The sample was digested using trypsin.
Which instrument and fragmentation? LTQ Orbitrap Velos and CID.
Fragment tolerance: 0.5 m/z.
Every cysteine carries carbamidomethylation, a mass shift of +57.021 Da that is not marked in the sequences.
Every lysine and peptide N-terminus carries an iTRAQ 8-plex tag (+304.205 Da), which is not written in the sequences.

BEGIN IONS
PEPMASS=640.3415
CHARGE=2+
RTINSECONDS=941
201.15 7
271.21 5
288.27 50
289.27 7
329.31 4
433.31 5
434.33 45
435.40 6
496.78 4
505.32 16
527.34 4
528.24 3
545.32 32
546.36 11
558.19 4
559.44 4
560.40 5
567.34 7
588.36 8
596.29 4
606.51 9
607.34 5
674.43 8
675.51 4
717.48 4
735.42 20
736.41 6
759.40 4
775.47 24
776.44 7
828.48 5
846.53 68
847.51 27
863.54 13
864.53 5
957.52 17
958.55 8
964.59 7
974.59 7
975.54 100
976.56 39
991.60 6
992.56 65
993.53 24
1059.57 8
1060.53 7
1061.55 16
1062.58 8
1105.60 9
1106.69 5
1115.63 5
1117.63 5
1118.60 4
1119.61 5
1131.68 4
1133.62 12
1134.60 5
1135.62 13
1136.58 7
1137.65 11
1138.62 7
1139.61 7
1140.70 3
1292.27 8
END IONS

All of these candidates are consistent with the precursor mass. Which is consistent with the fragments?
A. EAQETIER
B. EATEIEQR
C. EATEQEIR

Answer C: EATEQEIR.

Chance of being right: 0.99
Peak identities: 271.21: y2-NH3 | 288.27: y2 | 434.33: b1 | 435.40: b1 13C | 505.32: b2 | 527.34: y4-H2O | 545.32: y4 | 546.36: y4 13C | 588.36: b3-H2O | 606.51: b3 | 607.34: b3 13C | 674.43: y5 | 675.51: y5 13C | 717.48: b4-H2O | 735.42: b4 | 736.41: b4 13C | 775.47: y6 | 776.44: y6 13C | 828.48: y7-H2O | 846.53: y7 | 847.51: y7 13C | 863.54: b5 | 864.53: b5 13C | 964.59: a6 | 974.59: b6-H2O | 975.54: b6-NH3 | 976.56: b6-NH3 13C | 992.56: b6 | 993.53: b6 13C | 1105.60: b7 | 1106.69: b7 13C